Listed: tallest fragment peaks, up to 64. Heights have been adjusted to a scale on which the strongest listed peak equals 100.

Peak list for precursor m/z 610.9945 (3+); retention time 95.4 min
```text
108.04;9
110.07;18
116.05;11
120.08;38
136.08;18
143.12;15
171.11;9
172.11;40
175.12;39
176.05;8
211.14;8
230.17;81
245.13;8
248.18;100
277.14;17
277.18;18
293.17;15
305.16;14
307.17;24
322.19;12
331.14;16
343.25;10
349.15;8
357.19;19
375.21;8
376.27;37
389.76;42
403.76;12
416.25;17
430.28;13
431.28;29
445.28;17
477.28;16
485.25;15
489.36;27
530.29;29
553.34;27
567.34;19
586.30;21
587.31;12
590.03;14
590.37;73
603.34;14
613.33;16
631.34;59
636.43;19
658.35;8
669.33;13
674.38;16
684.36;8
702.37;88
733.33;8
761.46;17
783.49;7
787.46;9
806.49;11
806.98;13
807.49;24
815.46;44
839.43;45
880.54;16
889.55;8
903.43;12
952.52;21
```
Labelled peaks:
175.12 → y1 +R
322.19 → y2 +F
485.25 → y3 +Y
586.30 → y4 +T
733.33 → y5 +M(+15.99)
903.43 → y7 +GL
416.25 → b1 +(+229.16)-W
530.29 → b2 +N
631.34 → b3 +T
702.37 → b4 +A
815.46 → b5 +L
305.16 → y2-NH3
669.33 → y5-CH4SO
839.43 → y7-CH4SO
952.52 → y8-CH4SO
613.33 → b3-H2O
684.36 → b4-H2O
603.34 → a3
674.38 → a4
787.46 → a5
120.08 → imm F
136.08 → imm Y
230.17 → tag ion
Ranked matches:
  (+229.16)-WNTALIGLM(+15.99)TYFR 99%
Modified residues: a TMT 6/10/11-plex tag on the N-terminus and oxidation on M9
Molecular formula: C83[13C]4H132N19[15N]O21S
Monoisotopic mass: 1829.9701 Da
Share of listed intensity explained: 44%
Bond coverage: 11 of 12
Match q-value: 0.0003
Protein's organism: Mus musculus
Neutral mass: 1829.962 Da
Order taken from the database: G7-L8

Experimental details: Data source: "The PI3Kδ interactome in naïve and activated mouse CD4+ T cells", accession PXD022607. Source species: Mus musculus. Recorded for this sample: material: CD4+ T cell blasts; extract: streptavidin affinity purification; mixed: p110δ-AviTag vs control pull-down, unstimulated vs TCR-stimulated. The digest was prepared with trypsin. The instrument was Q Exactive Plus, and the fragmentation method was HCD.